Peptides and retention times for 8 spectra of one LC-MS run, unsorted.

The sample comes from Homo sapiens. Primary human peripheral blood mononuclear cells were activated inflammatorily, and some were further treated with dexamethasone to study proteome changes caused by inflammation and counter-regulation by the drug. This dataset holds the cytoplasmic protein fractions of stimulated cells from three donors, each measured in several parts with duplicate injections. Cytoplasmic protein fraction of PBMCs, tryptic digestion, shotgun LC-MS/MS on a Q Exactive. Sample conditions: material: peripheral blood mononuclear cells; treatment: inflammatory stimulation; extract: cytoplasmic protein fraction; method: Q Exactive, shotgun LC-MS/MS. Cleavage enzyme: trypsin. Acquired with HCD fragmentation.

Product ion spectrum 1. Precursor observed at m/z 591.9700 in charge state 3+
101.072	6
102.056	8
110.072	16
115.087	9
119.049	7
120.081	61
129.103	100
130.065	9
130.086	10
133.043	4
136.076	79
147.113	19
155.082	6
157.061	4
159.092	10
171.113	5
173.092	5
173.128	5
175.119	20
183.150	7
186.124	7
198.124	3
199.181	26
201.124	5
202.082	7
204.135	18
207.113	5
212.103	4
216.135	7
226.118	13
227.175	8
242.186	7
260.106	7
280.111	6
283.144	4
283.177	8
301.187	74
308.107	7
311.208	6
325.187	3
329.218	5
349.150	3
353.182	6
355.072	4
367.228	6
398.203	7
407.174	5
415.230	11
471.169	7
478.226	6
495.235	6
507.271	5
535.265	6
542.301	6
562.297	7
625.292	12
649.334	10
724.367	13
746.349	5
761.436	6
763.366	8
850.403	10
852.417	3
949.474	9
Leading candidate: ILKVC[+57.0215]FYSNSFNPGK (confidence 0.99)
Explained peaks: {"147.113": "y1+", "204.135": "y2+", "301.187": "y3+", "415.230": "y4+", "562.297": "y5+", "649.334": "y6+", "763.366": "y7+", "850.403": "y8+", "227.175": "b2+", "761.436": "b6+", "129.103": "y1-H2O+", "130.086": "y1-NH3+", "186.124": "y2-H2O+", "283.177": "y3-H2O+", "398.203": "y4-NH3+", "746.349": "y7-NH3+", "199.181": "a2+", "155.082": "int PG", "202.082": "int SN", "212.103": "int NP", "242.186": "int LK", "260.106": "int VC[+57.0215]", "280.111": "int C[+57.0215]F-CO", "308.107": "int C[+57.0215]F", "349.150": "int NSF", "407.174": "int VC[+57.0215]F", "471.169": "int C[+57.0215]FY", "120.081": "immonium F", "133.043": "immonium C(cam)", "136.076": "immonium Y"}
Recorded at 134.1 min

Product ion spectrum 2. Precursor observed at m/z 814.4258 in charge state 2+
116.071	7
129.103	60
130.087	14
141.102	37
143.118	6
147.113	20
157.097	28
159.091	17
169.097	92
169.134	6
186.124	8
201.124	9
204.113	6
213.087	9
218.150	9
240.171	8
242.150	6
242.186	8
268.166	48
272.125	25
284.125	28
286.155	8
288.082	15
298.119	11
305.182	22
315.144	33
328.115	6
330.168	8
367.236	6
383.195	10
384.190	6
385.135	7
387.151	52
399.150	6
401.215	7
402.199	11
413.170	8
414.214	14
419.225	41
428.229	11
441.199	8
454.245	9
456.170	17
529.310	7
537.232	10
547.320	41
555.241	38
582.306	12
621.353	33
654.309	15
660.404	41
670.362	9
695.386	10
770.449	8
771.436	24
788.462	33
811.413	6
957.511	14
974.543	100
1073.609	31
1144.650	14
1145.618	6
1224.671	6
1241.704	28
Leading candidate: VGDDPAVWQLKNSAK (confidence 0.99)
Explained peaks: {"147.113": "y1+", "218.150": "y2+", "305.182": "y3+", "419.225": "y4+", "547.320": "y5+", "660.404": "y6+", "788.462": "y7+", "974.543": "y8+", "1073.609": "y9+", "1144.650": "y10+", "1241.704": "y11+", "621.353": "y11++", "157.097": "b2+", "272.125": "b3+", "387.151": "b4+", "555.241": "b6+", "654.309": "b7+", "130.087": "y1-NH3+", "201.124": "y2-NH3+", "401.215": "y4-H2O+", "402.199": "y4-NH3+", "529.310": "y5-H2O+", "770.449": "y7-H2O+", "771.436": "y7-NH3+", "957.511": "y8-NH3+", "1224.671": "y11-NH3+", "537.232": "b6-H2O+", "129.103": "a2+", "141.102": "int PA-CO", "169.097": "int PA", "213.087": "int DP", "242.150": "int QL", "242.186": "int LK", "268.166": "int PAV", "284.125": "int DPA", "286.155": "int VW", "288.082": "int GDD", "315.144": "int WQ", "328.115": "int DDP", "383.195": "int DPAV", "385.135": "int GDDP", "399.150": "int DDPA", "414.214": "int VWQ", "428.229": "int WQL", "454.245": "int PAVW", "582.306": "int PAVWQ", "695.386": "int PAVWQL", "159.091": "immonium W"}
Recorded at 80.7 min

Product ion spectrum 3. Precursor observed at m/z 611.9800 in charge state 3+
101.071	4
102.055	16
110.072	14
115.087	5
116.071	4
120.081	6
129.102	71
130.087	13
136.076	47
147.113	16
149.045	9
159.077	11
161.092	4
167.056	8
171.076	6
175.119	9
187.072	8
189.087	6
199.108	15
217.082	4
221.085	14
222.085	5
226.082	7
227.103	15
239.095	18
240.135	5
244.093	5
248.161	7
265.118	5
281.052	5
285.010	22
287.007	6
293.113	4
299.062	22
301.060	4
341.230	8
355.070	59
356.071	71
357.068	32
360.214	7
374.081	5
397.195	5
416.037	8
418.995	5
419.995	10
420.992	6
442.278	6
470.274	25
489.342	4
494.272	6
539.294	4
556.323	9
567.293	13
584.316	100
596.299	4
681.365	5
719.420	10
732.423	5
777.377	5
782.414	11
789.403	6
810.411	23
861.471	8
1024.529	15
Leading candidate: RLAENPEYENEKLTK (confidence 0.90)
Explained peaks: {"147.113": "y1+", "248.161": "y2+", "489.342": "y4+", "732.423": "y6+", "861.471": "y7+", "1024.529": "y8+", "341.230": "b3+", "470.274": "b4+", "584.316": "b5+", "681.365": "b6+", "810.411": "b7+", "129.102": "y1-H2O+", "130.087": "y1-NH3+", "116.071": "y2-NH3++", "567.293": "b5-NH3+", "397.195": "b7-NH3++", "442.278": "a4+", "556.323": "a5+", "782.414": "a7+", "102.055": "immonium E", "136.076": "immonium Y"}
Recorded at 28.6 min

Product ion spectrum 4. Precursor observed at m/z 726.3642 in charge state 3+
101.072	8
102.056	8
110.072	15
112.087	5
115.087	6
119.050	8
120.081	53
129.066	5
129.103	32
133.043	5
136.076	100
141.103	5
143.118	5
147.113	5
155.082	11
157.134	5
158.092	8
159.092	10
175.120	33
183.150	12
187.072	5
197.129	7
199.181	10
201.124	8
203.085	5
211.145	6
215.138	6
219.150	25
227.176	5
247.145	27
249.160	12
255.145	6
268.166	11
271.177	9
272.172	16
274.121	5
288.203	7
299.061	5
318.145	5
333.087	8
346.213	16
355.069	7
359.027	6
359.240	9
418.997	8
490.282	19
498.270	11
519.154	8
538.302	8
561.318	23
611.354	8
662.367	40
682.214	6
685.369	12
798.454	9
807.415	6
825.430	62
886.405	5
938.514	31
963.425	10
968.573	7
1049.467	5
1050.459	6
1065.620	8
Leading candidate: FVVVC[+57.0215]GDGEYIIYTAMALR (confidence 0.99)
Explained peaks: {"175.120": "y1+", "288.203": "y2+", "359.240": "y3+", "490.282": "y4+", "561.318": "y5+", "662.367": "y6+", "825.430": "y7+", "938.514": "y8+", "247.145": "b2+", "346.213": "b3+", "963.425": "b9+", "158.092": "y1-NH3+", "271.177": "y2-NH3+", "807.415": "y7-H2O+", "219.150": "a2+", "187.072": "int GE", "199.181": "int II-CO", "203.085": "int AM", "227.176": "int II", "274.121": "int AMA", "333.087": "int C[+57.0215]GD", "102.056": "immonium E", "112.087": "immonium R-NH3", "120.081": "immonium F", "133.043": "immonium C(cam)", "136.076": "immonium Y"}
Recorded at 230.2 min

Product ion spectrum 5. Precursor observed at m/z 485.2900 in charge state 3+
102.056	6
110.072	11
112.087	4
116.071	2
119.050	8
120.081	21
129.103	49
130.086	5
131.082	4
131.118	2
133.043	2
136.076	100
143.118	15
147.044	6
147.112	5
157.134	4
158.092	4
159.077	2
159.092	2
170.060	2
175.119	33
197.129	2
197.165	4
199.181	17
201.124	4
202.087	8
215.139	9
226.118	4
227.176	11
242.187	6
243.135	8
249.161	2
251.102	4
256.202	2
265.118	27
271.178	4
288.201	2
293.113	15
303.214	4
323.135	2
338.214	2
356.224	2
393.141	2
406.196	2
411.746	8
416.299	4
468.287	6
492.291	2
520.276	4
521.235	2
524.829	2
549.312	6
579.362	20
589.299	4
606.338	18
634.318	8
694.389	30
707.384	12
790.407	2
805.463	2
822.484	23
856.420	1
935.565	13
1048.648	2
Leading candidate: YELLLKDYLKR (confidence 0.90)
Explained peaks: {"175.119": "y1+", "303.214": "y2+", "416.299": "y3+", "579.362": "y4+", "694.389": "y5+", "822.484": "y6+", "411.746": "y6++", "935.565": "y7+", "468.287": "y7++", "1048.648": "y8+", "524.829": "y8++", "293.113": "b2+", "406.196": "b3+", "158.092": "y1-NH3+", "805.463": "y6-NH3+", "265.118": "a2+", "199.181": "int LL-CO", "215.139": "int EL-CO", "227.176": "int LL", "242.187": "int LK", "243.135": "int EL", "520.276": "int LKDY", "102.056": "immonium E", "112.087": "immonium R-NH3", "136.076": "immonium Y"}
Recorded at 127.0 min

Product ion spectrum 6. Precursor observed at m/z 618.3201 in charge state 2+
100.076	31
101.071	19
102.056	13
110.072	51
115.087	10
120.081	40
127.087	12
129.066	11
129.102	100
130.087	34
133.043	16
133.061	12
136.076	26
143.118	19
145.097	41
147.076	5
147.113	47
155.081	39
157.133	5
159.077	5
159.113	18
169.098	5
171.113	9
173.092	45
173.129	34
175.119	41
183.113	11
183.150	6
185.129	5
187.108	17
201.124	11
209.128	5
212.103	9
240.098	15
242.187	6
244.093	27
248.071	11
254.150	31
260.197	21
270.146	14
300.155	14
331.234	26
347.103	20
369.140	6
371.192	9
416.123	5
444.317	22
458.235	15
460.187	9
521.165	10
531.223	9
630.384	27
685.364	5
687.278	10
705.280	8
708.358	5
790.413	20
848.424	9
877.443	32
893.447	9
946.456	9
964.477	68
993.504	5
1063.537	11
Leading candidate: ATVSSC[+57.0215]GELALK (confidence 0.99)
Explained peaks: {"147.113": "y1+", "260.197": "y2+", "331.234": "y3+", "444.317": "y4+", "630.384": "y6+", "790.413": "y7+", "877.443": "y8+", "964.477": "y9+", "1063.537": "y10+", "173.092": "b2+", "129.102": "y1-H2O+", "130.087": "y1-NH3+", "242.187": "y2-H2O+", "946.456": "y9-H2O+", "155.081": "b2-H2O+", "254.150": "b3-H2O+", "145.097": "a2+", "300.155": "int GEL", "347.103": "int C[+57.0215]GE", "371.192": "int GELA", "460.187": "int C[+57.0215]GEL", "102.056": "immonium E", "133.043": "immonium C(cam)"}
Recorded at 62.2 min

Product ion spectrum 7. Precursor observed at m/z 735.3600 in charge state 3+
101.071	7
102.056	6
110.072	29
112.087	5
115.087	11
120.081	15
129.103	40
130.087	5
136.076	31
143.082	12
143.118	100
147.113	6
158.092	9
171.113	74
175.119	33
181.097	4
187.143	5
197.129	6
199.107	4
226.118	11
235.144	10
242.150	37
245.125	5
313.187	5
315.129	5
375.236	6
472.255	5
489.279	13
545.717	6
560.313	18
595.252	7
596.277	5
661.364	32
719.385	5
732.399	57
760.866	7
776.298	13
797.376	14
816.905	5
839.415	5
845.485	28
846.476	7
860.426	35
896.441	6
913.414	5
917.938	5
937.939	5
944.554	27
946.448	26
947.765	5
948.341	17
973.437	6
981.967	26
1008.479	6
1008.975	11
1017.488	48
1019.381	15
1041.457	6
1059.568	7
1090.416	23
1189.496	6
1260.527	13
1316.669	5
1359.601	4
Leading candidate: AVAAGN[+0.9840]SC[+57.0215]RQEDVIATANLSR (confidence 0.99)
Explained peaks: {"175.119": "y1+", "375.236": "y3+", "489.279": "y4+", "560.313": "y5+", "661.364": "y6+", "732.399": "y7+", "845.485": "y8+", "944.554": "y9+", "1316.669": "y12+", "816.905": "y14++", "860.426": "y15++", "917.938": "y16++", "946.448": "y17++", "981.967": "y18++", "1017.488": "y19++", "171.113": "b2+", "242.150": "b3+", "313.187": "b4+", "1260.527": "b12+", "1359.601": "b13+", "158.092": "y1-NH3+", "245.125": "y2-NH3+", "472.255": "y4-NH3+", "937.939": "y17-NH3++", "1008.479": "y19-H2O++", "1008.975": "y19-NH3++", "143.118": "a2+", "115.087": "int AA-CO", "143.082": "int AA", "315.129": "int AAGN[+0.9840]", "101.071": "immonium Q", "102.056": "immonium E", "112.087": "immonium R-NH3"}
Recorded at 77.2 min

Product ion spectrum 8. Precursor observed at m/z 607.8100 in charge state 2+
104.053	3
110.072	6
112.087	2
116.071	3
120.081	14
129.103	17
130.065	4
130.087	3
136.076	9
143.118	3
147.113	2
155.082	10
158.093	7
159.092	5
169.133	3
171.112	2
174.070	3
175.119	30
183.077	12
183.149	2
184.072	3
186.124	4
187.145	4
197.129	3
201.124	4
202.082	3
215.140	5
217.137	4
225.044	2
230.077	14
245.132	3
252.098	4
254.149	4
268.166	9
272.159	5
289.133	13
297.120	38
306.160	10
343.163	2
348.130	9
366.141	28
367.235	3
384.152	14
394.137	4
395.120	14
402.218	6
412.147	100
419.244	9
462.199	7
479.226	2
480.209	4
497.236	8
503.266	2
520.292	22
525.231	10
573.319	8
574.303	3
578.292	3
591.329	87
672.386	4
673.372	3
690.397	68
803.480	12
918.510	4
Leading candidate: [-17.0265]-QANDLVATLMR (confidence 0.90)
Explained peaks: {"175.119": "y1+", "306.160": "y2+", "419.244": "y3+", "520.292": "y4+", "591.329": "y5+", "690.397": "y6+", "803.480": "y7+", "918.510": "y8+", "183.077": "b2+", "297.120": "b3+", "412.147": "b4+", "525.231": "b5+", "158.093": "y1-NH3+", "289.133": "y2-NH3+", "402.218": "y3-NH3+", "503.266": "y4-NH3+", "573.319": "y5-H2O+", "574.303": "y5-NH3+", "672.386": "y6-H2O+", "673.372": "y6-NH3+", "394.137": "b4-H2O+", "395.120": "b4-NH3+", "155.082": "a2+", "384.152": "a4+", "497.236": "a5+", "143.118": "int VA-CO", "171.112": "int VA", "187.145": "int TL-CO", "197.129": "int TL-H2O", "202.082": "int ND-CO", "215.140": "int TL", "217.137": "int LM-CO", "230.077": "int ND", "245.132": "int LM", "254.149": "int VAT-H2O", "272.159": "int VAT", "343.163": "int NDL", "104.053": "immonium M", "112.087": "immonium R-NH3"}
Recorded at 218.0 min